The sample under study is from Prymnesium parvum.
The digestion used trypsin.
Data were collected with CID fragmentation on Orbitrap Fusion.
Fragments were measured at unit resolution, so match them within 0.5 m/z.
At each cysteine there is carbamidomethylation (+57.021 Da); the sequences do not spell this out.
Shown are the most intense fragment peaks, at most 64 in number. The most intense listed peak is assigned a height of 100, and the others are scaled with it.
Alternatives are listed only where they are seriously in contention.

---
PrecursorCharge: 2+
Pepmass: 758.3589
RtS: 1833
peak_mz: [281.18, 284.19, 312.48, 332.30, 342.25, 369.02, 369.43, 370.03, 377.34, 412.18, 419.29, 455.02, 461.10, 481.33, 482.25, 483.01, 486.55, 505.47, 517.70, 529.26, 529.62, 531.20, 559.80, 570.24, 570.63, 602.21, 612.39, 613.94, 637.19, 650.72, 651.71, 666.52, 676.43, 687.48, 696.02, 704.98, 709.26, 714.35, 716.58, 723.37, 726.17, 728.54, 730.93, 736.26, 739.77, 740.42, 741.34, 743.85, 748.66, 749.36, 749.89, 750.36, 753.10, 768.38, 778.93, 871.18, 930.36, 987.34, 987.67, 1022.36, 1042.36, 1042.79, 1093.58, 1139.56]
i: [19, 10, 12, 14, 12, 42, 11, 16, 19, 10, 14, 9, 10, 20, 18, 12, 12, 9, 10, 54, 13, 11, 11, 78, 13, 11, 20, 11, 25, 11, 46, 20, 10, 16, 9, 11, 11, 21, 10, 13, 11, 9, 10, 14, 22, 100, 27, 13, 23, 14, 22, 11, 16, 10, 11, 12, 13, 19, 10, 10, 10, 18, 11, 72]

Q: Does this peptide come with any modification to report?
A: No modifications to list.

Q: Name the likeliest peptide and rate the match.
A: VNYPSSDSHPASVR (confident)

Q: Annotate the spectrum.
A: 377.34 b3 or y7++, 529.26 y5, 570.24 y11++, 651.71 y12++, 666.52 y6, 749.36 precursor-H2O++, 987.34 b9, 1042.36 y10, 1139.56 y11